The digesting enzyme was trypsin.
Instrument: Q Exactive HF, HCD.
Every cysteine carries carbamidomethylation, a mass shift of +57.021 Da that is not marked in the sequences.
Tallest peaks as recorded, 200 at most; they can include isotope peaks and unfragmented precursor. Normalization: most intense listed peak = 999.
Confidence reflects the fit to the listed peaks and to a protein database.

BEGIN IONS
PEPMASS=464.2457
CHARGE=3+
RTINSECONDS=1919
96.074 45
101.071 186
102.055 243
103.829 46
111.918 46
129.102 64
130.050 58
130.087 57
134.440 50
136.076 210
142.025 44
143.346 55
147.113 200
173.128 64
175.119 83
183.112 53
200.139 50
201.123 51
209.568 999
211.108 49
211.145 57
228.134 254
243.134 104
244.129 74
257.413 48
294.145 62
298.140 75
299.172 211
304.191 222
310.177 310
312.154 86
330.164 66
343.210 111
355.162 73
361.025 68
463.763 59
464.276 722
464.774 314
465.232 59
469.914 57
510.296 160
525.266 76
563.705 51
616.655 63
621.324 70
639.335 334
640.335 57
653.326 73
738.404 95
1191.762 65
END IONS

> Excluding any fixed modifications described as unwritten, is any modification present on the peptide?
No, there is none to report.

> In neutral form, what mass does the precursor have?
1389.715 Da, the result of (m/z minus 1.00728) times 3.

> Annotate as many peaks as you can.
101.071 is imm(Q), 102.055 is imm(E), 129.102 is y1-H2O, 130.087 is y1-NH3, 136.076 is imm(Y), 147.113 is y1, 200.139 is a2, 211.108 is b2-NH3, 228.134 is b2, 298.140 is internal-APE, 299.172 is b3, 310.177 is y2, 312.154 is internal-VET-H2O, 330.164 is internal-VET, 355.162 is internal-PEQ, 510.296 is y4, 525.266 is b5, 621.324 is y5-H2O, 639.335 is y5, 640.335 is y5 isotope, 653.326 is b6, 738.404 is y6

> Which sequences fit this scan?
VQAPEQVETVYK
Estimated probability: 0.99
Other candidates: none found